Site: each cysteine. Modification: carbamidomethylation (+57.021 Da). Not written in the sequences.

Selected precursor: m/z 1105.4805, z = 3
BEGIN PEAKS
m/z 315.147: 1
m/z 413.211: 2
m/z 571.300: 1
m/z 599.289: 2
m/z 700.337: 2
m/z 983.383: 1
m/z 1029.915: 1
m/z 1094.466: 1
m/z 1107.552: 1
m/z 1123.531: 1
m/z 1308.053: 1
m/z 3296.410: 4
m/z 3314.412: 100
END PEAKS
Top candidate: GQQVWTGCDDCEQLSHGVYDAYTQNNLR (confidence 0.60)
Neutral mass: 3313.420 Da
Fragment ions: prec at 3314.412, b6 at 700.337, b4 at 413.211, b5 at 599.289, a5 at 571.300, y22++ at 1308.053

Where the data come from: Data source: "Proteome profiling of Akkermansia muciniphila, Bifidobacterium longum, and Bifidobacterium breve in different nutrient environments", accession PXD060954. The sample originates from Akkermansia muciniphila ATCC BAA-835. Recorded for this sample: strain: ATCC BAA-835; treatment: monoculture; medium: BHI base medium; material: cell pellet; time: 24 h. Proteolysis: trypsin. Source instrument: timsTOF Pro.